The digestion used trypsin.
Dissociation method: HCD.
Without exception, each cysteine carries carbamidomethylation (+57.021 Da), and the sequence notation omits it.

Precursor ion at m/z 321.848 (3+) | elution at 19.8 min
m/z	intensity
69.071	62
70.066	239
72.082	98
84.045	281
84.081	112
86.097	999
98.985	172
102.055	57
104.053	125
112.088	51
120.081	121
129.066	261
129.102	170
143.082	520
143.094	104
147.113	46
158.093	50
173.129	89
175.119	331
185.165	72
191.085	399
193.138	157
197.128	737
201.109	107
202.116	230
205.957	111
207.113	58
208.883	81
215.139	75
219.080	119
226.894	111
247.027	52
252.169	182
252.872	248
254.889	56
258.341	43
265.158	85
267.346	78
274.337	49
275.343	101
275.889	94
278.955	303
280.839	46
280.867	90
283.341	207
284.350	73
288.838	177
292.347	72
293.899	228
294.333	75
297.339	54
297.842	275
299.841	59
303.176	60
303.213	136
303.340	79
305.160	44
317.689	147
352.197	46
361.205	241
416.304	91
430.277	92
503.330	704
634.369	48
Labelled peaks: {"175.119": "y1 +R", "303.213": "y2 +K", "503.330": "y4 +SI", "252.169": "y4^2", "634.369": "y5 +M", "317.689": "y5^2", "361.205": "y6^2 +S", "158.093": "y1-17", "352.197": "y6-18^2", "102.055": "a1", "215.139": "a2", "84.045": "immonium E-18", "84.081": "immonium K-17", "86.097": "immonium L/I", "104.053": "immonium M", "112.088": "immonium R-17"}
Proposed sequence: EISMSIKR (99%)
Elemental formula: C40H74N12O13S | Theoretical neutral mass: 962.5219 Da | Explained intensity: 34% | Precursor neutral mass: 962.522 Da